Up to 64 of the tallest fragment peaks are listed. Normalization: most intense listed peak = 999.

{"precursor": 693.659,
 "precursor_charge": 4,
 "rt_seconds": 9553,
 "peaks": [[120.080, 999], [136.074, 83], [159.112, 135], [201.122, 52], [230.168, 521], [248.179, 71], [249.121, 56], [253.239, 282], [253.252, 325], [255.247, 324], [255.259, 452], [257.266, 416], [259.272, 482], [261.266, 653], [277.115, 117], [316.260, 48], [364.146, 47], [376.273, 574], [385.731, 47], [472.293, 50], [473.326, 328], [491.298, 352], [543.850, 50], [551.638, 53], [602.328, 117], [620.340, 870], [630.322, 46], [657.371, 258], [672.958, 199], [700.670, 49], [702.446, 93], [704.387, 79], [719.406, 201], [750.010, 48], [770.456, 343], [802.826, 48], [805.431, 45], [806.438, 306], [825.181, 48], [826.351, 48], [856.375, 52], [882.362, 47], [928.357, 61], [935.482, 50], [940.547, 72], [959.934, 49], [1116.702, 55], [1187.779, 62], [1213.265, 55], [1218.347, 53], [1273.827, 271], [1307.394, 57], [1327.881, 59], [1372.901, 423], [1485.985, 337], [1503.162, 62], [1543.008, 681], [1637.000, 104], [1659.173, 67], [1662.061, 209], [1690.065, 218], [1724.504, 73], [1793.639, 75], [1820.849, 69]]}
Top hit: (tmt)-K(tmt)DK(tmt)LTVIGFFESVEDK(tmt)
Assignment confidence: confident
Alternatives: n/a
Modifications: a TMT 6/10/11-plex tag on the N-terminus, a TMT 6/10/11-plex tag on K1, a TMT 6/10/11-plex tag on K3 and a TMT 6/10/11-plex tag on K16; Elemental formula: C117[13C]16H215N23[15N]4O35; Explained intensity: 50%; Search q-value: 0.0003; Protein match: Protein disulfide-isomerase (MGAL_10B042352, A0A8B6BL85); Position in protein: 277-292; Neutral mass: 2770.607 Da; Order not fixed by the main ion series: K1-D2, K3-T5
Explained peaks: y1 = 376.27 | y2 = 491.30 | y3 = 620.34 | y4 = 719.41 | y5 = 806.44 | y6 = 935.48 | b2 = 702.45 | b5 = 1273.83 | b6 = 1372.90 | b7 = 1485.99 | b8 = 1543.01 | b9 = 1690.07 | y3-H2O = 602.33 | internal TV = 201.12 | internal FE-CO = 249.12 | internal FE = 277.12 | internal FES = 364.15 | imm. F = 120.08 | whole tag = 230.17

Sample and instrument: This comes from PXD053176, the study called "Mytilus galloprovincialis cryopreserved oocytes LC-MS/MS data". Derived from Mytilus galloprovincialis. Conditions of this sample: material: oocytes; multiplexed conditions: seawater control, DMSO 1.5 M, ethylene glycol 1.5 M, each cryoprotectant with flash freezing or monitored slow freezing; fraction: 7. Digestion was done with trypsin. The peptides were measured on LTQ Orbitrap Elite.